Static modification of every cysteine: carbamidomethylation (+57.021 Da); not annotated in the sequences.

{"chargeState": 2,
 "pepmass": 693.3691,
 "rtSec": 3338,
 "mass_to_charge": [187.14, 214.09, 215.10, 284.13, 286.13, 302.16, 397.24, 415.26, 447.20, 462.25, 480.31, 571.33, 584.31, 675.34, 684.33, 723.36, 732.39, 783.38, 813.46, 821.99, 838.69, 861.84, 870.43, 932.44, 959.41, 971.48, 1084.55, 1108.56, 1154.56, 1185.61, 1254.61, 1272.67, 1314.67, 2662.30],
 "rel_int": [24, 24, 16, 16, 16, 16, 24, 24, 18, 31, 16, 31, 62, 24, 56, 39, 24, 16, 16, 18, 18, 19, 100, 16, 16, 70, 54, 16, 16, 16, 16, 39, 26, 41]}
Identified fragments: y4 (462.25), y6 (723.36), y7 (870.43), y8 (971.48), y9 (1084.55), y10 (1185.61), y11 (1272.67), b3 (302.16), b4 (415.26), y10-H2O++ (584.31), y11-H2O (1254.61), b4-H2O (397.24)
Possible identities:
#1 ISTLTFFNVSEK - confident, 99%
Modifications: none
Formula: C64H100N14O20
Theoretical neutral mass: 1384.7238 Da
Matched intensity: 51%
Bond coverage: 7 of 11
Taxon: Mus musculus
Stretches of unproven order: F7-N8, V9-K12

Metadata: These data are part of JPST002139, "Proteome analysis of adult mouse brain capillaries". The sample was sourced from Mus musculus. The sample: time: adult. Peptides were generated by digestion with trypsin. Instrument = TripleTOF 5600.